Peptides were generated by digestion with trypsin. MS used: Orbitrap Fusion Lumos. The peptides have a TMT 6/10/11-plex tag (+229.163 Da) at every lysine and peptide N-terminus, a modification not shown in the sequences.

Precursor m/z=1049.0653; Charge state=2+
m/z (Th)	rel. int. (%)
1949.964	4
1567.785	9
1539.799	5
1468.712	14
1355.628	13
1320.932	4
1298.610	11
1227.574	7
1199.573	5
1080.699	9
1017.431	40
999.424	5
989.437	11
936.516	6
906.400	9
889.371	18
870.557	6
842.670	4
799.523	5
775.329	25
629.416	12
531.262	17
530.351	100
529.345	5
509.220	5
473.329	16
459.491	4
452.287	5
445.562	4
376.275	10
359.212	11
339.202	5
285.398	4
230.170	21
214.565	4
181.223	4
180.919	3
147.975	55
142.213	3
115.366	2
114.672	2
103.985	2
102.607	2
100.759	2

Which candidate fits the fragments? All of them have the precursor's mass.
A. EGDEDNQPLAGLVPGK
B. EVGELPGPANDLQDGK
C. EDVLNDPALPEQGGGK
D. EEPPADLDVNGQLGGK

Option: A; peptide: EGDEDNQPLAGLVPGK. A count of matched b and y ions gives 16 for A, 2 for B, 2 for C and 2 for D.

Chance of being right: 99%
Annotation: 230.170 intact tag; 339.202 internal QPL; 359.212 b1; 376.275 y1; 452.287 internal PLAGL; 530.351 y3; 531.262 b3; 629.416 y4; 775.329 b5; 799.523 y6; 870.557 y7; 889.371 b6; 989.437 a7; 999.424 b7-18; 1017.431 b7; 1080.699 y9; 1199.573 a9; 1227.574 b9; 1298.610 b10; 1355.628 b11; 1468.712 b12; 1567.785 b13